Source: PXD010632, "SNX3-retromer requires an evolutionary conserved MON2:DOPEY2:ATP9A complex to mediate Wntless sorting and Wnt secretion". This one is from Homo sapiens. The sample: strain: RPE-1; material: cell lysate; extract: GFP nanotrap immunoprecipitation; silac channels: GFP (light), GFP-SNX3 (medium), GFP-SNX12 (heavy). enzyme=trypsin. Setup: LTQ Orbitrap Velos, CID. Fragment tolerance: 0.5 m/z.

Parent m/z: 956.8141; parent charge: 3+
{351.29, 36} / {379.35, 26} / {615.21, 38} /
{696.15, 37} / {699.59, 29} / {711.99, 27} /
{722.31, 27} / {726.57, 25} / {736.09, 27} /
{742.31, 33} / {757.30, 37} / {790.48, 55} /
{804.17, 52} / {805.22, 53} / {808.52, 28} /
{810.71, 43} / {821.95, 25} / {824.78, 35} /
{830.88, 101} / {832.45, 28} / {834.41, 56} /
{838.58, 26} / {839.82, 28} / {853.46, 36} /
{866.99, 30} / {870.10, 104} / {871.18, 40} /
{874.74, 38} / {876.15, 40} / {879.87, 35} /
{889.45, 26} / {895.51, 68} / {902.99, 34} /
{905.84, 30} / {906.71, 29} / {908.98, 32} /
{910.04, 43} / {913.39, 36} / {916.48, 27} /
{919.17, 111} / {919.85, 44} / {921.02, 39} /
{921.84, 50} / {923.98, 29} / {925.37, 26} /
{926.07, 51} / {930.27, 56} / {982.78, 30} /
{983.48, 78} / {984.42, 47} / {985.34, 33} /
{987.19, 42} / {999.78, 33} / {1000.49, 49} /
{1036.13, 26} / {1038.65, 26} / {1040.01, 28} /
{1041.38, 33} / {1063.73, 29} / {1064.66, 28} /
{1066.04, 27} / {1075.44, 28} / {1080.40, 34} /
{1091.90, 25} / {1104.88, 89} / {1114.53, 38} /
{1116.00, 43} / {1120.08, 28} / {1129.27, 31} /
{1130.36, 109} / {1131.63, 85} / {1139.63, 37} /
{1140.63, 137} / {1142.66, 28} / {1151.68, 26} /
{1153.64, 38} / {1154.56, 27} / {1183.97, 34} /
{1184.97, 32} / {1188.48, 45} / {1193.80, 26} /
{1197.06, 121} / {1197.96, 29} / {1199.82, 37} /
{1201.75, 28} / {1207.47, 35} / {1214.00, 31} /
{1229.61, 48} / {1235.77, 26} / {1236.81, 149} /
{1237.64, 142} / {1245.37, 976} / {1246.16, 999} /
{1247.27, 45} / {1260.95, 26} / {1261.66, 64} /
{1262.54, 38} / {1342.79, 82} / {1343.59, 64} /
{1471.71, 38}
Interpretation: IAGHPLAQNER[Label:13C(6)15N(4)]C[Carbamidomethyl]LHMFLQEEAIDR[Label:13C(6)15N(4)]
ID confidence: very strong, 99%
Other possibilities: -
Chemical formula: C110[13C]12H194N30[15N]8O37S2; Share of listed intensity explained: 37%; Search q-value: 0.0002; From protein: Sorting nexin-12 (SNX12, Q9UMY4); Species: Homo sapiens; Measured neutral mass: 2867.420 Da; Stretches of unproven order: I1-H4, Q8-H14, L17-Q18, E19-R24
Annotation: 742.31 y6, 830.88 y20+++, 870.10 b15++ or y7, 919.17 y23+++ or y14++, 983.48 y8, 984.42 y8 M+1, 1104.88 y17++, 1130.36 y9, 1131.63 y18-H2O++, 1140.63 y18++, 1197.06 y19++, 1236.81 y20-H2O++ or y20-NH3++, 1245.37 y20++, 1261.66 y10, 1262.54 y10 M+1, 1342.79 y22++ or b23++